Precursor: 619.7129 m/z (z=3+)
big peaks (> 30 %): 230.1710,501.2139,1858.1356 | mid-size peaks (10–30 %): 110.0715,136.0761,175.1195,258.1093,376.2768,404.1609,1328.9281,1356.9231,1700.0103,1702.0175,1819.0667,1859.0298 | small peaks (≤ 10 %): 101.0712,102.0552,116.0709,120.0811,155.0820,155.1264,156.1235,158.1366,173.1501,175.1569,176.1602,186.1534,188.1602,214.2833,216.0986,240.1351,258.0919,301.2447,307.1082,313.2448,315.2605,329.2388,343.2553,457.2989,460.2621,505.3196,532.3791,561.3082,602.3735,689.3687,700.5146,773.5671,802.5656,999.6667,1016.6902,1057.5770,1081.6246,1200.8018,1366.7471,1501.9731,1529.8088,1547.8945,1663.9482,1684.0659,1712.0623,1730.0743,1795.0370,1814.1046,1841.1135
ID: (tmt)-LK(tmt)TPTK(tmt)PPC(cam)Q, 99%
Calculated monoisotopic mass: 1856.1162 Da
Error: +0.3 ppm
Matched intensity: 35%
Bond coverage: 6 of 9
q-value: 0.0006
Protein: E1A-binding protein p400 (EP400, Q96L91)
Organism: Homo sapiens
Labelled peaks:
- 101.0712: imm. Q
- 230.1710: cleaved tag
- 307.1082: y2
- 315.2605: a1
- 343.2553: b1
- 404.1609: y3
- 501.2139: y4
- 700.5146: b2
- 773.5671: a3
- 999.6667: b5
- 1328.9281: a6
- 1356.9231: b6

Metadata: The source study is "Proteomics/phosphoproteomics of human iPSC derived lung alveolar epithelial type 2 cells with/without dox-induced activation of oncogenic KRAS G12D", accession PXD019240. Biological source: Homo sapiens. Sample details: strain: iPSC line with NKX2-1 GFP and SFTPC tdTomato reporters; material: iPSC-derived alveolar epithelial type 2 cells; genotype: doxycycline-inducible KRAS G12D in AAVS1; extract: whole proteome; tmt mix: doxycycline vs vehicle. The protease here was trypsin. Acquisition instrument: Q Exactive HF-X. Processing: isotope clusters collapsed and converted to charge 1; other peaks left as measured.